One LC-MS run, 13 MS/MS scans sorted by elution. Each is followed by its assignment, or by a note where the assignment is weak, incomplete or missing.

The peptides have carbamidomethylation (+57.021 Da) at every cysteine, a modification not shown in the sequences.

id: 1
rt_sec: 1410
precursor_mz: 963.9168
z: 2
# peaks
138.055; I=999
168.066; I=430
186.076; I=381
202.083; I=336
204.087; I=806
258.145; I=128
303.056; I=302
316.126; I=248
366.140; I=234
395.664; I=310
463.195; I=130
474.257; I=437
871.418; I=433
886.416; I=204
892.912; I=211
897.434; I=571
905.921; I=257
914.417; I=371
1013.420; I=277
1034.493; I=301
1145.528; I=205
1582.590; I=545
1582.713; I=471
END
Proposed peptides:
* NSNFSVQHPSSTS(+79.97)PTEK | 50%
* NSNFSVQHPS(+79.97)STSPTEK | 20%
* NSNFSVQHPSS(+79.97)TSPTEK | 10%
Fragment ions, taking the likeliest candidate: {"y4": 474.257, "b8": 914.417, "b2": 202.083, "y9": 1013.420, "b3": 316.126, "a8": 886.416, "b4": 463.195, "y2-H2O": 258.145}

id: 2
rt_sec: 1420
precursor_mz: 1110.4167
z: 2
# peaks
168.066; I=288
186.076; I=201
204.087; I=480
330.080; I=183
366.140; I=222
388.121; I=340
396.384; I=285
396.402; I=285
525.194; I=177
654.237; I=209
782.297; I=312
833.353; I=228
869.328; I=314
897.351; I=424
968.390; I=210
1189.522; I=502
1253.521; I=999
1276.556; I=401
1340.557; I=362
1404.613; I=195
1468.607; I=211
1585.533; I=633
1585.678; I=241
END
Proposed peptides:
* DEGGS(+79.97)PEGASPSTASEM(+15.99)EEEK | 90%
Fragment ions: {"y11": 1253.521, "y11-CH4SO": 1189.522, "y7": 897.351, "y12-CH4SO": 1276.556, "y12": 1340.557, "b10-H3PO4": 869.328, "b9-H3PO4": 782.297, "y7-CH4SO": 833.353, "y14": 1468.607, "y8": 968.390, "b7-H3PO4": 654.237, "y14-CH4SO": 1404.613, "b6-H3PO4": 525.194}

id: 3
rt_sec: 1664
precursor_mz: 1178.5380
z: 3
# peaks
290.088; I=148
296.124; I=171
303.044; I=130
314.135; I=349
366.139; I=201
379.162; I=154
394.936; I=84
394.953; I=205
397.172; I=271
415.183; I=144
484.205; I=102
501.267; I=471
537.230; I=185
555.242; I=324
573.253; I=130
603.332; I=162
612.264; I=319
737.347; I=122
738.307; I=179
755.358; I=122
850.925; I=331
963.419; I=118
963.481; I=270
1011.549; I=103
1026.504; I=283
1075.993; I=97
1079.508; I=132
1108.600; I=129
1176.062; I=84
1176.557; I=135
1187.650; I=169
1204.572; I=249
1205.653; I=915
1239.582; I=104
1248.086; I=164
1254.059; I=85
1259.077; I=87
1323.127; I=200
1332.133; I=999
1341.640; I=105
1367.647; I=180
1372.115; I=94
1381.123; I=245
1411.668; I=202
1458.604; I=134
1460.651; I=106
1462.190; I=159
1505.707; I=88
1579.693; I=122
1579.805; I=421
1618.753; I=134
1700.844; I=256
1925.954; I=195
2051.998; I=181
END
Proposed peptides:
* SLPESTSAPASGPSDGS(+79.97)PQPCTHPPGPVKEPQEK | 90%
Fragment ions: {"y26-H3PO4++": 1332.133, "y11": 1205.653, "y4": 501.267, "int(PES)": 314.135, "y15++": 850.925, "y19-H3PO4++": 1026.504, "y17++": 963.481, "y15": 1700.844, "y23-H3PO4++": 1204.572, "y26++": 1381.123, "y17": 1925.954, "y19-H3PO4": 2051.998, "y27-H3PO4++": 1367.647, "int(PES-H2O)": 296.124, "y11-H2O": 1187.650, "y24-H3PO4++": 1248.086, "y11++": 603.332, "int(PEST)": 415.183, "y22-H3PO4++ isotope": 1176.557, "int(PESTSA)": 573.253, "y10": 1108.600, "b8-H2O": 755.358, "y9": 1011.549, "int(EPQE)": 484.205, "y26-H2O++": 1372.115, "y22-H3PO4++": 1176.062}

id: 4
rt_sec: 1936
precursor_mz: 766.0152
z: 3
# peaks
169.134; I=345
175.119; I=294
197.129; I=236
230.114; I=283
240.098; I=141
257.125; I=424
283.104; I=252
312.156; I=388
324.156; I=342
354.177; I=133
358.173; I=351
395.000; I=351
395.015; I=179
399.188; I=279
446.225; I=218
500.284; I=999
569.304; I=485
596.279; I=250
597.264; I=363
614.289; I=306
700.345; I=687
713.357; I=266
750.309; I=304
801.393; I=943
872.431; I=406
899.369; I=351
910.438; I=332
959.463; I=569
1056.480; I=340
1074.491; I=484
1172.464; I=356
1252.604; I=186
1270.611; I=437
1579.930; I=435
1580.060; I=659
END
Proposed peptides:
* QQTQQVQSPVDSATMS(+79.97)PVER | 99%
Fragment ions: {"y4": 500.284, "y7-H3PO4": 801.393, "y6-H3PO4": 700.345, "y9-H3PO4": 959.463, "y5-H3PO4": 569.304, "y10-H3PO4": 1074.491, "y12-H3PO4": 1270.611, "b2": 257.125, "y8-H3PO4": 872.431, "int(PVD)": 312.156, "b5-NH3": 597.264, "y10": 1172.464, "b3": 358.173, "y7": 899.369, "int(PV-CO)": 169.134, "b8-H2O": 910.438, "b5": 614.289, "y1": 175.119, "int(QT)": 230.114, "int(SPVD)": 399.188, "b6": 713.357, "b5-H2O": 596.279, "int(PV)": 197.129, "b2-NH3": 240.098}

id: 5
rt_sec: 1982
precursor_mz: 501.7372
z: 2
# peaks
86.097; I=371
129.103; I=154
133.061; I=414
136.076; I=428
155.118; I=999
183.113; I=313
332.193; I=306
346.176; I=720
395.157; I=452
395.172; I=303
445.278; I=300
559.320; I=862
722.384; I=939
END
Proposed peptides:
* S(+79.97)LYNLGGAK | 99%
Fragment ions: {"y7": 722.384, "y6": 559.320, "b3-H3PO4": 346.176, "immonium Y": 136.076, "immonium L/I": 86.097, "b2-H3PO4": 183.113, "y4": 332.193, "y5": 445.278, "y1-H2O": 129.103}

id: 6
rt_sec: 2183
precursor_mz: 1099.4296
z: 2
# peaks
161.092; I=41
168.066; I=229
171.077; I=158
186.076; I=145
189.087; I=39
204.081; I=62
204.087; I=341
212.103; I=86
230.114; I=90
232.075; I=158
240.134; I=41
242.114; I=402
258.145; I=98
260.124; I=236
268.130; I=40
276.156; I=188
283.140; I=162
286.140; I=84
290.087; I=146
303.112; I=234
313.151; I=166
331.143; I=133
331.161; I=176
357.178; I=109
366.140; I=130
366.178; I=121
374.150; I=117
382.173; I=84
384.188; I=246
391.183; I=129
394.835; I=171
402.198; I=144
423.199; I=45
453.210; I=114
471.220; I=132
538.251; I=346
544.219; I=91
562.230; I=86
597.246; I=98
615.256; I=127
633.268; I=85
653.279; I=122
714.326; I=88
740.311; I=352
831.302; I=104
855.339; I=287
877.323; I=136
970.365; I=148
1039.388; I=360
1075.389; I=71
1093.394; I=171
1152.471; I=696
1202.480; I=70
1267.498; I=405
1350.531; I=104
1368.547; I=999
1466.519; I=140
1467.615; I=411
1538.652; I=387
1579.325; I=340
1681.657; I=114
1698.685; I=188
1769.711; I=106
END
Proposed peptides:
* TSAAACAVTDLS(+79.97)DDSDFDEK | 99%
Fragment ions: {"y12-H3PO4": 1368.547, "y10-H3PO4": 1152.471, "y13-H3PO4": 1467.615, "y11-H3PO4": 1267.498, "b3-H2O": 242.114, "y14-H3PO4": 1538.652, "y9-H3PO4": 1039.388, "y6": 740.311, "y4": 538.251, "y7": 855.339, "b5-H2O": 384.188, "b3": 260.124, "int(AAC)": 303.112, "y15-H3PO4": 1698.685, "y2": 276.156, "b4": 331.161, "b4-H2O": 313.151, "int(AC)": 232.075, "b2-H2O": 171.077, "y8": 970.365, "b5": 402.198, "y12": 1466.519, "int(CAV)": 331.143, "y3": 391.183, "b7-H2O": 615.256, "y5": 653.279, "int(AAAC)": 374.150, "y16-H3PO4": 1769.711, "y2-H2O": 258.145, "b6-H2O": 544.219, "int(SAA)": 230.114, "b8-H2O": 714.326, "int(SAA-H2O)": 212.103, "b6": 562.230, "b7": 633.268, "int(AC-CO)": 204.081, "a2": 161.092, "b2": 189.087}

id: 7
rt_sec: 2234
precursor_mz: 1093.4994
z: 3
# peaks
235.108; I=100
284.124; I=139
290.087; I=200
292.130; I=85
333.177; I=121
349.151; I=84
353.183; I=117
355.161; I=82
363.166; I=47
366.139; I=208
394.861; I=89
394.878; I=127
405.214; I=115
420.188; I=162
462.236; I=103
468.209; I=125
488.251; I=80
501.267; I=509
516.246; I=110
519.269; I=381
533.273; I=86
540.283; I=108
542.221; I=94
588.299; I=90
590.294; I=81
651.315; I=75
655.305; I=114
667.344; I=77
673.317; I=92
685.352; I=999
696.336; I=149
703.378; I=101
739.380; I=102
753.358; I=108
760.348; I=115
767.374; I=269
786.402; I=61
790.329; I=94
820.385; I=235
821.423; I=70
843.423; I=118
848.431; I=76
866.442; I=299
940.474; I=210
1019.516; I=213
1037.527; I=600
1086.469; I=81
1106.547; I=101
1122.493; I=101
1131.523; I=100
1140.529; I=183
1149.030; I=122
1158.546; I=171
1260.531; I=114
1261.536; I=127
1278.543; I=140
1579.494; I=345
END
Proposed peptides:
* AYLGYQAVPSGSSGSLSTSSSSS(+79.97)PPGTPSPADAK | 45%
* AYLGYQAVPSGSSGSLSTSSS(+79.97)SSPPGTPSPADAK | 10%
* AYLGYQAVPSGSSGSLSTSS(+79.97)SSSPPGTPSPADAK | 5%
* AYLGYQAVPSGSSGSLSTS(+79.97)SSSSPPGTPSPADAK | 5%
Fragment ions, taking the likeliest candidate: {"y7": 685.352, "y11": 1037.527, "y5": 501.267, "y11++": 519.269, "b8": 866.442, "b7": 767.374, "y11-H2O": 1019.516, "y10": 940.474, "int(GYQA)": 420.188, "b6": 696.336, "int(PAD)": 284.124, "int(PSPAD)": 468.209, "y3": 333.177, "y9": 843.423, "int(PPGT)": 353.183, "b4": 405.214, "int(LGYQ)": 462.236, "a7": 739.380, "y12-H3PO4": 1106.547, "b2": 235.108, "y6": 588.299, "int(YQ)": 292.130, "int(GYQ)": 349.151, "int(PADA)": 355.161, "y23++": 1086.469, "y7-H2O": 667.344, "b8-H2O": 848.431, "y8": 786.402, "int(YQA)": 363.166}

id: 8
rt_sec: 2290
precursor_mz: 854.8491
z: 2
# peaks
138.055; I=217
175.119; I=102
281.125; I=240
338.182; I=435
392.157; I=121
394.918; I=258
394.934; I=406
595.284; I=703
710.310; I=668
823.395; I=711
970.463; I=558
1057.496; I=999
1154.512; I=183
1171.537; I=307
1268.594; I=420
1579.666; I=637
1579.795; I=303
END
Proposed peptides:
* GSES(+79.97)PNSFLDQEYR | 90%
* GS(+79.97)ESPNSFLDQEYR | 10%
Fragment ions, taking the likeliest candidate: {"y8": 1057.496, "y6": 823.395, "y4": 595.284, "y5": 710.310, "y7": 970.463, "y2": 338.182, "y10": 1268.594, "y9": 1171.537, "y9-NH3": 1154.512, "y1": 175.119}

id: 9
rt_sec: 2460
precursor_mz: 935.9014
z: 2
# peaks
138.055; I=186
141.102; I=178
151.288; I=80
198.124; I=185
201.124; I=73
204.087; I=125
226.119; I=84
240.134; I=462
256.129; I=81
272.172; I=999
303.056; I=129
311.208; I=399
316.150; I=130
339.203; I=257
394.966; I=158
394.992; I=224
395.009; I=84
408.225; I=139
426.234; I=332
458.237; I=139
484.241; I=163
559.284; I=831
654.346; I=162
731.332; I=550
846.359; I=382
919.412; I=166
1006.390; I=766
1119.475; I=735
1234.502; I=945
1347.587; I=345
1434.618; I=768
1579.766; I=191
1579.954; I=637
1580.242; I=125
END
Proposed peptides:
* LGS(+79.97)VSLDLCDGDTGEPR | 98%
Fragment ions: {"y2": 272.172, "y11": 1234.502, "y5": 559.284, "y13": 1434.618, "y9": 1006.390, "y10": 1119.475, "y7": 731.332, "b3-H3PO4": 240.134, "y8": 846.359, "y12": 1347.587, "b5-H3PO4": 426.234, "b4-H3PO4": 339.203, "b7-H3PO4": 654.346, "y4": 458.237, "int(SLD)": 316.150, "int(SL)": 201.124}

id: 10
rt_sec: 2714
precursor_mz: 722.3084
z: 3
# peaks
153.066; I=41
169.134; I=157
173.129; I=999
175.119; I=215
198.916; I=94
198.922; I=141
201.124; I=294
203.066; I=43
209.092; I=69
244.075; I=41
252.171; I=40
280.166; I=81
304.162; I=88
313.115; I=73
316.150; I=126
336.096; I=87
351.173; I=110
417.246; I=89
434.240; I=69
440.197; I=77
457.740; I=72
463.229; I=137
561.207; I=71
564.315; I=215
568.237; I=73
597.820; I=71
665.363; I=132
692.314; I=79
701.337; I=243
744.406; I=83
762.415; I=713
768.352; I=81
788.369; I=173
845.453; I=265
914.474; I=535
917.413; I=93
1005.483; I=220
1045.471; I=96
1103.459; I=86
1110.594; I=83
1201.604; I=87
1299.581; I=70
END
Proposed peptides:
* TVDSQGPT(+79.97)PVCT(+79.97)PTFLER | 70%
* TVDS(+79.97)QGPTPVCT(+79.97)PTFLER | 30%
Fragment ions, taking the likeliest candidate: {"a2": 173.129, "y6": 762.415, "b2": 201.124, "y7-H3PO4": 845.453, "y8-H3PO4": 1005.483, "y1": 175.119, "y4": 564.315, "y5": 665.363, "b3": 316.150, "y3": 417.246, "y2": 304.162, "y10-H3PO4": 1201.604, "int(GPT(+79.97))": 336.096, "y8": 1103.459, "y6-H2O": 744.406, "b8-H3PO4": 768.352, "y10": 1299.581, "int(DS)": 203.066}

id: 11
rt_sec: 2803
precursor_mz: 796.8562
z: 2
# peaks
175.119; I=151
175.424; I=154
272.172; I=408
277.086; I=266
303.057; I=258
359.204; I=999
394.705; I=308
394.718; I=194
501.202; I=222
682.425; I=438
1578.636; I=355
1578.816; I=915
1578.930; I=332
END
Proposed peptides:
* (-17.03)-QLEM(+15.99)ENS(+79.97)PLLSPR | 90%
Fragment ions: {"y3": 359.204, "y6": 682.425, "y2": 272.172, "int(EM(+15.99))": 277.086, "b4": 501.202, "y1": 175.119}

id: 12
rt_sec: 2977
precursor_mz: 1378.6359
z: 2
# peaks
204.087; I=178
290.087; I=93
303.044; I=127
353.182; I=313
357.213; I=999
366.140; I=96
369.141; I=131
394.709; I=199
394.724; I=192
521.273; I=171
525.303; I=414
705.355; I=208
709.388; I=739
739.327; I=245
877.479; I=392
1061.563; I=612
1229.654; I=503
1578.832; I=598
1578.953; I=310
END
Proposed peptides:
* STSPSDSLPCSLAGS(+79.97)PAPSPAPSPAPAGL | 25%
* STSPSDS(+79.97)LPCSLAGSPAPSPAPSPAPAGL | 15%
* STSPSDSLPCS(+79.97)LAGSPAPSPAPSPAPAGL | 10%
* STS(+79.97)PSDSLPCSLAGSPAPSPAPSPAPAGL | 5%
Fragment ions, taking the likeliest candidate: {"y4": 357.213, "y8": 709.388, "y12": 1061.563, "y14": 1229.654, "y6": 525.303, "y10": 877.479, "int(PAPS)": 353.182, "int(PAPSPA)": 521.273}

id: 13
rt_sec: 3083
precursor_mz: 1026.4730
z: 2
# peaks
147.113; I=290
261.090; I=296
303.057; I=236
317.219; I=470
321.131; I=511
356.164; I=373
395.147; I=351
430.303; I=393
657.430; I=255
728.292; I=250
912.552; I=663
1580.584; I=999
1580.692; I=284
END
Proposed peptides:
* (-17.03)-QLMEQDASSS(+79.97)PSAQVIGLK | 60%
* (-17.03)-QLMEQDAS(+79.97)SSPSAQVIGLK | 20%
* (-17.03)-QLMEQDASS(+79.97)SPSAQVIGLK | 10%
Fragment ions, taking the likeliest candidate: {"y9": 912.552, "y3": 317.219, "y4": 430.303, "b3": 356.164, "int(ME)": 261.090, "y1": 147.113, "y6": 657.430, "b6": 728.292}

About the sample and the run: Sample origin: Homo sapiens. Cleaved with trypsin. How were the spectra acquired? On Q Exactive HF, using HCD.